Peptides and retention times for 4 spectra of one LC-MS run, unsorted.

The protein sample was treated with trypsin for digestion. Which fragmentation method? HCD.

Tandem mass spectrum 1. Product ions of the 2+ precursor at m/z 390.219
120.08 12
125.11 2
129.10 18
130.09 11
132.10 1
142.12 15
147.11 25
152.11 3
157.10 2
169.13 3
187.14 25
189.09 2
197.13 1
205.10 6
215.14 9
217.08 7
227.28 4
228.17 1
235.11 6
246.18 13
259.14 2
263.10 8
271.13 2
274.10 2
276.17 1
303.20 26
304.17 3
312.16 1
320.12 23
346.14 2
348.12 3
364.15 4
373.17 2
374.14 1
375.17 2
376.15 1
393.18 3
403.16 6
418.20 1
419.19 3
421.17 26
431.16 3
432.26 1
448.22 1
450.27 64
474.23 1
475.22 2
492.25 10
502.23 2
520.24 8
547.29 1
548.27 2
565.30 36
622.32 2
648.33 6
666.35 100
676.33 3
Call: ITDFGVK [very strong, 99%]
Peak assignments:
- 120.08: imm. F
- 129.10: y1-H2O
- 130.09: y1-NH3
- 147.11: y1
- 157.10: int(GV)
- 187.14: a2
- 189.09: int(TD-CO)
- 197.13: b2-H2O
- 205.10: int(FG)
- 215.14: b2
- 217.08: int(TD)
- 228.17: y2-H2O
- 235.11: int(DF-CO)
- 246.18: y2
- 263.10: int(DF)
- 303.20: y3
- 304.17: int(FGV)
- 312.16: b3-H2O
- 320.12: int(DFG)
- 346.14: int(TDF-H2O)
- 364.15: int(TDF)
- 419.19: int(DFGV)
- 421.17: int(TDFG)
- 432.26: y4-H2O
- 450.27: y4
- 547.29: y5-H2O
- 548.27: y5-NH3
- 565.30: y5
- 648.33: y6-H2O
- 666.35: y6
RT (min): 40.9

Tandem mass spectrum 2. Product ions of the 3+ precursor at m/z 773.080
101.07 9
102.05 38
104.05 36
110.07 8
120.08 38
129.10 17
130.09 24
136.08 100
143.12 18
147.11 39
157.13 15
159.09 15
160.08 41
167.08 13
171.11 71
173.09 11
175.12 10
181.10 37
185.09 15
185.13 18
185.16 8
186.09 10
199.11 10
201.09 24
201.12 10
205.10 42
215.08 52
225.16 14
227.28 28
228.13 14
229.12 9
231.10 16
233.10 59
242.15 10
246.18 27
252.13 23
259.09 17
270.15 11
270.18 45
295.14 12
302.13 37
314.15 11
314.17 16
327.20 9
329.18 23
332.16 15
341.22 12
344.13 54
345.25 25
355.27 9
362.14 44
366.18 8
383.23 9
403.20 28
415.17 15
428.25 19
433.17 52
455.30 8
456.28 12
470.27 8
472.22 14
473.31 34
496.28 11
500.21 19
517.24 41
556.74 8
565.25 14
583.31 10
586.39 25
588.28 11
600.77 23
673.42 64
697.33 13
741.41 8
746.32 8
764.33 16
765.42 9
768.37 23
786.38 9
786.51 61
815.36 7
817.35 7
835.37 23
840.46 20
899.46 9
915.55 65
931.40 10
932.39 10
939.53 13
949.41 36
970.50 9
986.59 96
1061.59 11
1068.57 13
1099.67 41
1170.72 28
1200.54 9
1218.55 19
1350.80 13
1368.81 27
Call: MTEAPSFANPTALAELSIQVVK [very strong, 99%]
Peak assignments:
- 101.07: imm. Q
- 102.05: imm. E
- 104.05: imm. M
- 120.08: imm. F
- 129.10: y1-H2O
- 130.09: y1-NH3
- 147.11: y1
- 157.13: int(AL-CO)
- 167.08: int(PS-H2O)
- 171.11: int(PT-CO)
- 173.09: int(TA)
- 181.10: int(PT-H2O)
- 185.09: int(PS)
- 185.13: int(AL)
- 186.09: int(AN)
- 199.11: int(PT)
- 201.09: int(EA)
- 201.12: int(LS)
- 205.10: a2
- 215.08: b2-H2O
- 228.13: int(QV)
- 231.10: int(TE)
- 233.10: b2
- 242.15: int(IQ)
- 246.18: y2
- 252.13: int(PTA-H2O)
- 270.15: int(PTA)
- 302.13: int(TEA)
- 314.15: int(PSF-H2O)
- 314.17: int(LAE)
- 327.20: int(QVV)
- 329.18: int(SIQ)
- 332.16: int(PSF)
- 341.22: int(IQV)
- 344.13: b3-H2O
- 345.25: y3
- 362.14: b3
- 383.23: int(PTAL)
- 403.20: int(APSF)
- 415.17: b4-H2O
- 428.25: int(SIQV)
- 433.17: b4
- 455.30: y4-H2O
- 456.28: y4-NH3
- 473.31: y4
- 517.24: int(PSFAN)
- 583.31: int(PTALAE)
- 586.39: y5
- 673.42: y6
- 746.32: b7-H2O
- 764.33: b7
- 786.51: y7
- 817.35: b8-H2O
- 835.37: b8
- 915.55: y8
- 931.40: b9-H2O
- 932.39: b9-NH3
- 949.41: b9
- 986.59: y9
- 1099.67: y10
- 1170.72: y11
- 1200.54: b12-H2O
- 1218.55: b12
- 1350.80: y13-H2O
- 1368.81: y13
RT (min): 76.7

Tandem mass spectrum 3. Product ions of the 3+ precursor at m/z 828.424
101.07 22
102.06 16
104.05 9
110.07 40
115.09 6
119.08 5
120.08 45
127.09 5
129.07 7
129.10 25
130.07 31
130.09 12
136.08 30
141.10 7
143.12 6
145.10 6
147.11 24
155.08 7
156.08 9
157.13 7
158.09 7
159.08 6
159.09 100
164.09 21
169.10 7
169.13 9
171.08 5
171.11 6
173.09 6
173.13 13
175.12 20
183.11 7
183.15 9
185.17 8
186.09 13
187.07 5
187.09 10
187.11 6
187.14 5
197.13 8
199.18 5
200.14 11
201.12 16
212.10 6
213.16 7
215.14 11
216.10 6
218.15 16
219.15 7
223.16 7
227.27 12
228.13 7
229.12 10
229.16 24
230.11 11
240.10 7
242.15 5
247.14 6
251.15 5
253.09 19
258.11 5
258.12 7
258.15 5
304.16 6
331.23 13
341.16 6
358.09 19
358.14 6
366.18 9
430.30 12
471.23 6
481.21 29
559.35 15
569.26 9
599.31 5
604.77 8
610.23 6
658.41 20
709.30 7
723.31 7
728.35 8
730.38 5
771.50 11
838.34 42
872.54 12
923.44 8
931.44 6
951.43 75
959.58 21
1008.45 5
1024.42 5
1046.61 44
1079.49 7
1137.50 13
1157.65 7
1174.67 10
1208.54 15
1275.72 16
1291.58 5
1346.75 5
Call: VEHDPMEIWATQSSTLVEVLAK [very strong, 99%]
Peak assignments:
- 101.07: imm. Q
- 102.06: imm. E
- 104.05: imm. M
- 110.07: imm. H
- 129.10: y1-H2O
- 130.09: y1-NH3
- 145.10: int(AT-CO)
- 147.11: y1
- 155.08: int(AT-H2O)
- 159.09: imm. W
- 173.09: int(AT)
- 185.17: int(LV-CO)
- 187.14: int(TL-CO)
- 197.13: int(TL-H2O)
- 200.14: y2-H2O
- 201.12: a2
- 212.10: int(TQ-H2O)
- 213.16: int(LV)
- 215.14: int(TL)
- 216.10: int(QS)
- 218.15: y2
- 229.12: b2
- 230.11: int(TQ)
- 253.09: int(HD)
- 258.12: int(WA)
- 331.23: y3
- 358.14: int(PME)
- 366.18: b3
- 430.30: y4
- 471.23: int(PMEI)
- 481.21: b4
- 559.35: y5
- 569.26: b9(2+)
- 604.77: b10(2+)
- 658.41: y6
- 709.30: b6
- 728.35: int(PMEIWA)
- 771.50: y7
- 838.34: b7
- 872.54: y8
- 923.44: a8
- 951.43: b8
- 959.58: y9
- 1046.61: y10
- 1137.50: b9
- 1157.65: y11-NH3
- 1174.67: y11
- 1208.54: b10
- 1275.72: y12
- 1291.58: b11-H2O
- 1346.75: y13
RT (min): 77.2

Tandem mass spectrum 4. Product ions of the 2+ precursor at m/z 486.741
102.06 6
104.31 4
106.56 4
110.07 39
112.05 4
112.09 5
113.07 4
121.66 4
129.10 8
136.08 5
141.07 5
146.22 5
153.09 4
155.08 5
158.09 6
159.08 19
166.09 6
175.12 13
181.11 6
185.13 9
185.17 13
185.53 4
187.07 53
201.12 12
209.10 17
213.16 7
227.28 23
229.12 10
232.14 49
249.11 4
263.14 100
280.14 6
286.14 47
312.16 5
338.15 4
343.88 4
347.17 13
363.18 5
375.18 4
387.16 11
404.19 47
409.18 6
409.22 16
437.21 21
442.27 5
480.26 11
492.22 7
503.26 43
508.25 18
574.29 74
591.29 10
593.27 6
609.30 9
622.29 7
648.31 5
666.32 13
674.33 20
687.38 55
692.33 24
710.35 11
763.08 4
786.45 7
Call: VEAHATTPF [strong, 90%]
Peak assignments:
- 102.06: imm. E
- 110.07: imm. H
- 166.09: y1
- 201.12: a2
- 229.12: b2
- 263.14: y2
- 280.14: int(AHA)
- 409.18: int(EAHA)
- 409.22: a4
- 437.21: b4
- 480.26: a5
- 508.25: b5
- 591.29: b6-H2O
- 609.30: b6
- 692.33: b7-H2O
- 710.35: b7
RT (min): 18.9